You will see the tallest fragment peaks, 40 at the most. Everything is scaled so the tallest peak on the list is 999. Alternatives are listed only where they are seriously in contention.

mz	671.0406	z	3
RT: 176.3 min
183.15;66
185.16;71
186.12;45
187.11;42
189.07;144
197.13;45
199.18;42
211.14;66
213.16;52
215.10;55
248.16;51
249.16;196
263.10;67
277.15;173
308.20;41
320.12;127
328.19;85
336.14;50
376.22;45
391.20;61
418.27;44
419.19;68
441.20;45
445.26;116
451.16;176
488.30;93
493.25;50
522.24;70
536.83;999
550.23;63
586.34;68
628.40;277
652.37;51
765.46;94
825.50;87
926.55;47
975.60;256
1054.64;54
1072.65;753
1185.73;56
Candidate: MGFDVIYLPPIHPIGLTK
Conf.: 0.99
Also possible: none in contention
Modifications: none | Formula: C97H151N21O23S | Theoretical neutral mass: 2010.1012 Da | Error: -0.6 ppm | Matched intensity: 89% | Bond coverage: 11 of 17 | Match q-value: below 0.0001 | Protein: Alpha-1,4-glucan:maltose-1-phosphate maltosyltransferase (glgE, Q8KAR6) | Position in protein: 243-260 | Order not fixed by the main ion series: M1-G2, I6-Y7, P10-I11, P13-I14, G15-L16, T17-K18
What each peak is: y2+ 248.16, y4+ 418.27, y6+ 628.40, y7+ 765.46, y9+ 975.60, y9++ 488.30, y10+ 1072.65, y10++ 536.83, y11+ 1185.73, b2+ 189.07, b3+ 336.14, b4+ 451.16, b5+ 550.23, y10-H2O+ 1054.64, a5+ 522.24, int. LP-CO 183.15, int. VI-CO 185.16, int. DV-CO 187.11, int. LP 211.14, int. VI 213.16, int. DV 215.10, int. IY-CO 249.16, int. FD 263.10, int. IY 277.15, int. LPP 308.20, int. GFD 320.12, int. DVI 328.19, int. VIY 376.22, int. GFDV 419.19, int. PPIH 445.26

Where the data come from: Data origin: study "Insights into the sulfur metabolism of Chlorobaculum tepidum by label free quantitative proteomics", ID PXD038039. In terms of species, the sample is from Chlorobaculum tepidum TLS. Protease: trypsin. Fragmentation type: HCD.